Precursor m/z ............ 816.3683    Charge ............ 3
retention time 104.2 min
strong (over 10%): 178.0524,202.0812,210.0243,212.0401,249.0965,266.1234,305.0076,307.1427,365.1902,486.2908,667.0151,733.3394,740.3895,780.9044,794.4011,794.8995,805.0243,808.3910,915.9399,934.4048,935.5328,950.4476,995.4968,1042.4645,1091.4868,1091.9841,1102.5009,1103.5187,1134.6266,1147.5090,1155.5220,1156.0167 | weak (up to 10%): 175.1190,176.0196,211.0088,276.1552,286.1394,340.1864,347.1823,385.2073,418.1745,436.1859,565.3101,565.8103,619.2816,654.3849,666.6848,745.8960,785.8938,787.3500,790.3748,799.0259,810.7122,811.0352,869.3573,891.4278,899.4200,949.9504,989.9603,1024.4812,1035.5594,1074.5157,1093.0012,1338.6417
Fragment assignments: 307.1427 (y2) | 436.1859 (y3) | 869.3573 (y7) | 1091.4868 (y18^2+) | 1155.5220 (y19^2+) | 266.1234 (b2) | 365.1902 (b3) | 619.2816 (b10^2+) | 733.3394 (b12^2+) | 418.1745 (y3-H2O) | 249.0965 (b2-NH3) | 347.1823 (b3-H2O) | 1091.9841 (y18^2+ isotope) | 1156.0167 (y19^2+ isotope)
Top hit: HQVLN[Deamidated]DRDEEVELC[Carbamidomethyl]SSVEC[Carbamidomethyl]K
Match confidence: medium
Observed mass: 2446.083 Da

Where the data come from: Organisms in this study: Homo sapiens and Mus musculus. Peptides were generated by digestion with trypsin. Run on Q Exactive.